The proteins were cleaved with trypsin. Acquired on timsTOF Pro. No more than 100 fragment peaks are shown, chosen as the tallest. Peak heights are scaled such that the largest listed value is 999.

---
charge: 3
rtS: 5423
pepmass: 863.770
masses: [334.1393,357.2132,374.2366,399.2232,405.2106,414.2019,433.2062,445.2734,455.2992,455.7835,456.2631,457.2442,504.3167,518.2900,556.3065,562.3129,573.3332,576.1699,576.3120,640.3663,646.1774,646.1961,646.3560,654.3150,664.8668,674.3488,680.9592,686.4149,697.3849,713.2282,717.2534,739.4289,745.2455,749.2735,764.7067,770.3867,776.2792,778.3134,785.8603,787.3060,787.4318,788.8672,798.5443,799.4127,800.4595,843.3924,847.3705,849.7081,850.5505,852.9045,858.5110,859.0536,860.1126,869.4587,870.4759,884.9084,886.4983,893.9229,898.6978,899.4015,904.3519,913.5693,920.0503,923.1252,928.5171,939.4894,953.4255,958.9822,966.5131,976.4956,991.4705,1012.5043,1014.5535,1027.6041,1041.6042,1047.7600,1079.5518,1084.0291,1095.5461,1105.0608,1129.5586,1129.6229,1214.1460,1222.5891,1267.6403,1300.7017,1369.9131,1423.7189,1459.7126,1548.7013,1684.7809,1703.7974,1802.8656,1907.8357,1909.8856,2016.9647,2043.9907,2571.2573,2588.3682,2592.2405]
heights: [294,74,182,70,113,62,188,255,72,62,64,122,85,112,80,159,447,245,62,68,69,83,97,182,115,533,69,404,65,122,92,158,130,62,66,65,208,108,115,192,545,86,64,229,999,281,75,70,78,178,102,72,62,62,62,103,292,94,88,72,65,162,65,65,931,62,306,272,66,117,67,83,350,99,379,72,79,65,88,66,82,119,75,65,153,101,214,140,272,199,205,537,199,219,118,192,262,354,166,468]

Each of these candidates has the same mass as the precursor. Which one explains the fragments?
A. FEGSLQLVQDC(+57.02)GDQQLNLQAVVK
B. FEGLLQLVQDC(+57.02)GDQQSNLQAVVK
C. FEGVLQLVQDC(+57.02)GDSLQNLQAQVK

Option C. Compare the matched b and y ions: 1 for A, 2 for B and 18 for C.

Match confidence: high, 99%
Ions assigned: b3 (334.1393) | y3-NH3 (357.2132) | y3 (374.2366) | internal EGVL (399.2232) | a4 (405.2106) | b4 (433.2062) | y4 (445.2734) | y5-NH3 (556.3065) | y5 (573.3332) | a6 (646.3560) | b6 (674.3488) | y6 (686.4149) | b7 (787.4318) | y7 (800.4595) | y15-H2O^2 (843.3924) | a8 (858.5110) | b8 (886.4983) | y8 (928.5171) | b9 (1014.5535) | y9 (1041.6042) | b14 (1548.7013) | y15 (1703.7974) | y16 (1802.8656) | b18 (2016.9647) | y18 (2043.9907)